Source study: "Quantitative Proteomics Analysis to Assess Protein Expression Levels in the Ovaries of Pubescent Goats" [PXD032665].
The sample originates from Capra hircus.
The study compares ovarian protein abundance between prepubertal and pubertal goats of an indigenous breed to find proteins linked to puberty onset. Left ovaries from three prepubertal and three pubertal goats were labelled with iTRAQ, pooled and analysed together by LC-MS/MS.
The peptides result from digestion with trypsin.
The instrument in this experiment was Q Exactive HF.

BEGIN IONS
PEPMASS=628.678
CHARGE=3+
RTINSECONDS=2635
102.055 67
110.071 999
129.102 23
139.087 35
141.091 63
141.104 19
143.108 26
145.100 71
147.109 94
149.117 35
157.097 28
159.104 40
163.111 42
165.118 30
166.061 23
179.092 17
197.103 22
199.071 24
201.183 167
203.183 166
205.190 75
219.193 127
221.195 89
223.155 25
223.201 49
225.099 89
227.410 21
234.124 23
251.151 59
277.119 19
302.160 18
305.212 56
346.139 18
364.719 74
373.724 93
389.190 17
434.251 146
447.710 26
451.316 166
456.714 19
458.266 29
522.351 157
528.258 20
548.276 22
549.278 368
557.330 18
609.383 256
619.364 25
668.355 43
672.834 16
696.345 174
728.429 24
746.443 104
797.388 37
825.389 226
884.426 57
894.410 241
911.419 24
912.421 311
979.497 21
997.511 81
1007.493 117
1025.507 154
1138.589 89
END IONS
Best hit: [+304.2054]-EDFESLLHSAK[+304.2054]
Estimated confidence: 99%
Also possible: none found
Molecular formula: C70[13C]14H134N20[15N]2O26; Calculated mass: 1883.0250 Da; Explained intensity: 72%; Measured neutral mass: 1883.012 Da; Order not shown by the fragments: none
Ions assigned: imm. E (102.06), imm. H (110.07), int HS-28 (197.10), int LH-28 (223.16), int HS (225.10), int LH (251.15), whole tag (305.21), y_4-18^2 (364.72), y_4^2 (373.72), b_1 (434.25), y_1 (451.32), y_2 (522.35), b_2 (549.28), y_3 (609.38), a_3 (668.36), b_9-18^2 (672.83), b_3 (696.35), y_4-18 (728.43), y_4 (746.44), b_4 (825.39), a_5 (884.43), b_5-18 (894.41), b_5 (912.42), a_6 (997.51), b_6-18 (1007.49), b_6 (1025.51), b_7 (1138.59)